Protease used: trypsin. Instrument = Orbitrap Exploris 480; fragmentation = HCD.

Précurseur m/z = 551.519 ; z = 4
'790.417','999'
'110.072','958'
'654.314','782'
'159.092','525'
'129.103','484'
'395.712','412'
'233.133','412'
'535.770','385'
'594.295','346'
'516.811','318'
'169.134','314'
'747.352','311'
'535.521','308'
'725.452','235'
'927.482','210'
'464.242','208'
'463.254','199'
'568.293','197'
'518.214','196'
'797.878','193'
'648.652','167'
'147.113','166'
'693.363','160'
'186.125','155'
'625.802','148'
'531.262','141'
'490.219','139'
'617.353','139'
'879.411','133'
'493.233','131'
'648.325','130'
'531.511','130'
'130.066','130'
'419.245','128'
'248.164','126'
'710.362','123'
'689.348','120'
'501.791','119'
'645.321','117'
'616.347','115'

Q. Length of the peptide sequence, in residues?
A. Residue count: 19.

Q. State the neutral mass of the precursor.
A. It is 2202.047 Da, since (m/z − 1.00728) × 4 gives that value.

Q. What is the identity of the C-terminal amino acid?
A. Lysine, K.

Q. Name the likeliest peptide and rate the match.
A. M(+15.99)LGKYTWGDAHHPVMSQTK (firm)

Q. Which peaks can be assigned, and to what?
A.
110.072: H immonium
129.103: y1-H2O
147.113: y1
159.092: W immonium
186.125: int(GK)
233.133: a2
248.164: y2
395.712: y7++
463.254: y4
464.242: y8++
535.521: prec-CH4SO++++
535.770: prec-CH4SO++++ M+1
568.293: y10++
594.295: y5
625.802: y11++
648.325: y17+++
654.314: y12++
693.363: y6
710.362: b6
747.352: y13++
790.417: y7
797.878: y14++
879.411: y15++
927.482: y8